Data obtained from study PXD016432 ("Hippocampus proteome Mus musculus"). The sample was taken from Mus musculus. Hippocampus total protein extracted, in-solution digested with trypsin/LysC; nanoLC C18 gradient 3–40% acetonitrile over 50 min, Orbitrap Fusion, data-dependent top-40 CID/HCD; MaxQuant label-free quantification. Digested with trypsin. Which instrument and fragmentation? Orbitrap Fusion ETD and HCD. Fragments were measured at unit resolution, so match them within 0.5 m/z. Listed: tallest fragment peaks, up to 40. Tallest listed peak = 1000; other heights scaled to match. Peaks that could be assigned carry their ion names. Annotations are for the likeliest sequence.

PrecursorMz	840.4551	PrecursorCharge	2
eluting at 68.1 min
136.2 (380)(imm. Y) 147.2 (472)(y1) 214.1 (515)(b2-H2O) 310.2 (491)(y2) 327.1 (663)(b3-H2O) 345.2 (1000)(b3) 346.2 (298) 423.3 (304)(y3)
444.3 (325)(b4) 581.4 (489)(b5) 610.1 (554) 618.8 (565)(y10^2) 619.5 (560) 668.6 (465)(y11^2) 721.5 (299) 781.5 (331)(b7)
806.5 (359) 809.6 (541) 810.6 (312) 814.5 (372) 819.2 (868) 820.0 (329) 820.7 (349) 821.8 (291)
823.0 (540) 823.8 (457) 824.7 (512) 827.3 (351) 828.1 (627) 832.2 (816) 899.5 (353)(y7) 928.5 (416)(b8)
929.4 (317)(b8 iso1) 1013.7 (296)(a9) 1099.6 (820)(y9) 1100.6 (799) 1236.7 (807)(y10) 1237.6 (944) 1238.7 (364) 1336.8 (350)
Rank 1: (carb)-STLVHSLFLTDLYK [probable, 90%]
Elemental formula: C78H122N18O23 | Stretches of unproven order: S1-L3, S6-L7, L9-D11